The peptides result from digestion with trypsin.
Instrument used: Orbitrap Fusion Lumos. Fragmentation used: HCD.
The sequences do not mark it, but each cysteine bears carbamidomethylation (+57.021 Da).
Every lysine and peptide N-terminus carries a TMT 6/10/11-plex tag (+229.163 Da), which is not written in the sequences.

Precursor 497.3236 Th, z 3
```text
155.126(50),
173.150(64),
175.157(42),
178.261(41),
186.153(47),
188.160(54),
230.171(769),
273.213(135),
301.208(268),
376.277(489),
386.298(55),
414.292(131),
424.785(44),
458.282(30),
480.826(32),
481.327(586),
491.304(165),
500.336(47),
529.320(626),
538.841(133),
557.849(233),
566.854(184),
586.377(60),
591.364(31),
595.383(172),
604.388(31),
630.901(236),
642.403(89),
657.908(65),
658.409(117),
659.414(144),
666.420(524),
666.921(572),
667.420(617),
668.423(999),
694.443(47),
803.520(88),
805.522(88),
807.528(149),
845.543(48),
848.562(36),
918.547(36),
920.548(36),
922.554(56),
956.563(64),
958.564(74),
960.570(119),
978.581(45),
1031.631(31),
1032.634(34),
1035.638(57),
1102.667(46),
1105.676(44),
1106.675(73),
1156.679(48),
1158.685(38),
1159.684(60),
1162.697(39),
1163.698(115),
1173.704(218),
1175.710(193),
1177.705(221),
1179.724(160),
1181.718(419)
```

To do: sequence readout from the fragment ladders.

The neutral mass of the precursor (m/z 497.3236, 3+) is 1488.949 Da.

y series, C-terminal end first, starting from the mass of water plus a proton (19.018):
y1 376.277: +357.259 = K(+229.16)
y2 491.304: +115.027 = D
y3 848.562: +357.258 = K(+229.16)
From the last y ion to the intact peptide (MH+): 641.39 = an unread stretch

From the N-terminus, the b series, with one proton (1.007) as its origin:
b1 301.208: +300.201 = A with the terminal +229.16
b2 414.292: +113.084 = L/I
b3 529.320: +115.028 = D
b4 642.403: +113.083 = L/I
MH+ less water exceeds the last b ion by 829.54, corresponding to an unread stretch

The peptide comes out as AIDLKDK, calculated mass 1488.948 Da. The masses do not tell L from I, so that choice is not read from the ladders.

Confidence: near certain
Ion assignments: {"cleaved tag": 230.17, "a1": 273.21, "b1": 301.21, "y1": 376.28, "a2": 386.30, "b2": 414.29, "y3(2+)": 424.79, "y4(2+)": 481.33, "y2": 491.30, "b5(2+)": 500.34, "b3": 529.32, "y5(2+)": 538.84, "b6(2+)": 557.85, "y6-18(2+)": 586.38, "y6(2+)": 595.38, "b4": 642.40, "y3": 848.56}